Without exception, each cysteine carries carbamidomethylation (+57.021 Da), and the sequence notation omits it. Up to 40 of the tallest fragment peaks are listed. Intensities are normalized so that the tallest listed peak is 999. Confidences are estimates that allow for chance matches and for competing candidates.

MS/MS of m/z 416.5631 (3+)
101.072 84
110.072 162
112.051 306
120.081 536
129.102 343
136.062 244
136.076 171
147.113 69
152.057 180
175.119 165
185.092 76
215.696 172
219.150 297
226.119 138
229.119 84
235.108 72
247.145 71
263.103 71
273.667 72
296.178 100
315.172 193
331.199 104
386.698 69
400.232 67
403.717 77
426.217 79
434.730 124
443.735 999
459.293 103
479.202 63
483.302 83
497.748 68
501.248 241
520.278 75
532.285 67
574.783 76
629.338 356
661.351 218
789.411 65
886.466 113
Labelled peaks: {"y1 +K": 147.113, "y4 +DNR": 532.285, "y5 +P": 629.338, "y5++": 315.172, "b4": 520.278, "y1-H2O": 129.102, "y3-NH3": 400.232, "Imm-Y": 136.076}
Best match: YKDLVPDNRK
Confidence: 90%
Calculated mass: 1246.6670 Da
Precursor error: +0.4 ppm
Intensity explained: 20%
Bonds covered: 4 of 9
Measured neutral mass: 1246.667 Da
Stretches of unproven order: Y1-L4, D7-R9
Likely also present: VFDPQSDKPSK, 3+, precursor 416.55. Ions: b2 247.145, y3 331.199, y4 459.293, y6 661.351, y7 789.411, y8 886.466

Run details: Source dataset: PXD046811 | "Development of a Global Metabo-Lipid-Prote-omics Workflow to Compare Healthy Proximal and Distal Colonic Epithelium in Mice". Sample source (organism): Mus musculus. Sample details: genotype: wild type; health: healthy. Enzyme used for proteolysis: trypsin. Spectra were recorded on Q Exactive HF-X using HCD fragmentation.